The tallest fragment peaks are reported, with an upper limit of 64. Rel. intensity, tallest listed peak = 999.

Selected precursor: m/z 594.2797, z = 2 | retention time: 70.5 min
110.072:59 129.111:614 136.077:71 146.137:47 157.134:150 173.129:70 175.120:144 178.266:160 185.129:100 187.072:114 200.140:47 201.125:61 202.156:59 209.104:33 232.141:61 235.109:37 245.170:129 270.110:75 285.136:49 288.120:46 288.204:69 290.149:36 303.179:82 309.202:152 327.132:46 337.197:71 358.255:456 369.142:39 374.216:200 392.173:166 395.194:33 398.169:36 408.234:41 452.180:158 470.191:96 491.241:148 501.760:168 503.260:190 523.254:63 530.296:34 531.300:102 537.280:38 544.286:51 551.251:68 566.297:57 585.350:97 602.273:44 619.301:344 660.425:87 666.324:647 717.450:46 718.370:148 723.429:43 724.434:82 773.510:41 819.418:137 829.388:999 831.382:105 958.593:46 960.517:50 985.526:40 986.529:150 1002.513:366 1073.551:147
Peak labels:
y1 175.120
y2 232.141
y3 392.173
y4 491.241
y5 619.301
y6 718.370
y7 819.418
b4 369.142
b5 470.191
y5-NH3 602.273
b5-H2O 452.180
b6-H2O 551.251
Sequence: [Gln->pyro-Glu]-QAGETVQVC[Carbamidomethyl]GR
Certainty: very high, 99%
Alternatives: none found
PTMs: cyclisation to pyroglutamate on the N-terminus and carbamidomethylation on C9
Theoretical neutral mass: 1186.5401 Da
Matched intensity: 19%
Species: Rhizobium etli
Neutral mass: 1186.545 Da
Residues the ladder does not order: Q1-E4

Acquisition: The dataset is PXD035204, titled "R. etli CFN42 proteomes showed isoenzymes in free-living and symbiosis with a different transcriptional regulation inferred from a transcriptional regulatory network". Organism: Rhizobium etli CFN 42. Experimental condition: strain: CFN42; material: bacteroids from root nodules; setting: symbiosis with Phaseolus vulgaris; time: 18 days post-inoculation. Cleavage enzyme: trypsin. The instrument in this experiment was LTQ; ions were fragmented by HCD.